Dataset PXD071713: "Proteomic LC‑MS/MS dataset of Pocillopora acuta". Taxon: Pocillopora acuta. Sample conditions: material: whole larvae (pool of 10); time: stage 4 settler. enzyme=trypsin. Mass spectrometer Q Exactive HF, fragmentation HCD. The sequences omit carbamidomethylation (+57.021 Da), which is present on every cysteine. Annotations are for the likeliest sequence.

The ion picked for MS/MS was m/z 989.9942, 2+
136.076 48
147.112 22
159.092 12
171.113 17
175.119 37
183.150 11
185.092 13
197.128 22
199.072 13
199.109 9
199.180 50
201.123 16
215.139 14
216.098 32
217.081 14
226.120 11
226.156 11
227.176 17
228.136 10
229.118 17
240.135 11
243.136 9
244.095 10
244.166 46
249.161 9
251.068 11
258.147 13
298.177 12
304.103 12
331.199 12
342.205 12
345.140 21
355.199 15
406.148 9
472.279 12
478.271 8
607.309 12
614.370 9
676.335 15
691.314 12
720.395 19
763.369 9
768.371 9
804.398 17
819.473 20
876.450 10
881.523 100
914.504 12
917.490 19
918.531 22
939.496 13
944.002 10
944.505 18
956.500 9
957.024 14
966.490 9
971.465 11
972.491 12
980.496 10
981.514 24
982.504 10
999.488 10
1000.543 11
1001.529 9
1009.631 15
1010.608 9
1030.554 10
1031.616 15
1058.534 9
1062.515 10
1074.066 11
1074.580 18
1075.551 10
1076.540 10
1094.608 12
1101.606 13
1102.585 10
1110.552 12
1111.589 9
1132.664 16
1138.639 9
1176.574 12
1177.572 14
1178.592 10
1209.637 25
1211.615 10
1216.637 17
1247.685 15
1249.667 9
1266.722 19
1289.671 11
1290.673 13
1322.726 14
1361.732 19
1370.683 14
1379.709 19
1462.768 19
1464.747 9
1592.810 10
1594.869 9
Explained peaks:
175.119: y1
691.314: y7
804.398: y8
917.490: y9
1030.554: y10
1101.606: y11
1216.637: y12
1379.709: y13
229.118: b2
763.369: b7
1062.515: b10
201.123: a2
136.076: Y immonium
Best candidate: LDAGDKYDALILAAAGMDR
Conf.: 99%
Modified residues: none
Chemical formula: C85H139N23O29S
Monoisotopic mass: 1977.9830 Da
Share of listed intensity explained: 16%
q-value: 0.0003
Observed mass: 1977.974 Da
Order taken from the database: L1-D2, A3-K6, A13-D18